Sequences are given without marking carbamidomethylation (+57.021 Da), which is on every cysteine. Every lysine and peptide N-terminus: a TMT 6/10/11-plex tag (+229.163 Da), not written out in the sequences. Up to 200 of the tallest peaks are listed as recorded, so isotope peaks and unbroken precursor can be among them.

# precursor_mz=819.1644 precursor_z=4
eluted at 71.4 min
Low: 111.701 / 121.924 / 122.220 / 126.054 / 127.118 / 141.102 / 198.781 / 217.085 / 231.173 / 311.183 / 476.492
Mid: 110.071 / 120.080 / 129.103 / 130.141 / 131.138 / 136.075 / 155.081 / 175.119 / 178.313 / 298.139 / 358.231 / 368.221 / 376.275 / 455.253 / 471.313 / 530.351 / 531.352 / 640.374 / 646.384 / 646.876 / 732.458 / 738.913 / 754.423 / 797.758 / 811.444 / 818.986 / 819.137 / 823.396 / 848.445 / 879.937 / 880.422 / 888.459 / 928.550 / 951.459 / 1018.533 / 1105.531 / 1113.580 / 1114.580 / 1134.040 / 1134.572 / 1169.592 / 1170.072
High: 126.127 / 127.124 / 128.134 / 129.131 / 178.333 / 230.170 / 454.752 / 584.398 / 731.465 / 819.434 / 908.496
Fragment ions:
- 175.119: y1
- 640.374: y6
- 754.423: y8
- 811.444: y9
- 908.496: y10
- 454.752: y10^2+
- 358.231: b1
- 471.313: b2
- 584.398: b3
- 731.465: b4
- 1105.531: b19^2+
- 1134.040: b20^2+
- 298.139: internal PAE
- 120.080: immonium F
- 230.170: cleaved tag
- 126.127: reporter ion
- 127.124: reporter ion
- 128.134: reporter ion
- 129.131: reporter ion
- 130.141: reporter ion
- 131.138: reporter ion
- 231.173: cleaved tag isotope
- 455.253: y10^2+ isotope
Plausible peptides:
- QLLFPAEEDN[Deamidated]GAGPPRDGDGVPGGGPLSPAR (weak, 40%)
Neutral mass: 3272.628 Da

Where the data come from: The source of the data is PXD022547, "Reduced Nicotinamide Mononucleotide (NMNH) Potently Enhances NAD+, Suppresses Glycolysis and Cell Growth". Sample: Homo sapiens. The study tests whether reduced nicotinamide mononucleotide (NMNH) raises NAD+ and NADH more strongly than NMN and how it affects glycolysis, the TCA cycle and cell growth. Proteomics of human cultured cells treated with NMNH or control used TMT sixplex labelling, so each run holds a mix of conditions, apparently split into HPLC fractions. Sample conditions: material: cultured cells. Proteolysis: trypsin. Setup: Orbitrap Fusion Lumos, HCD.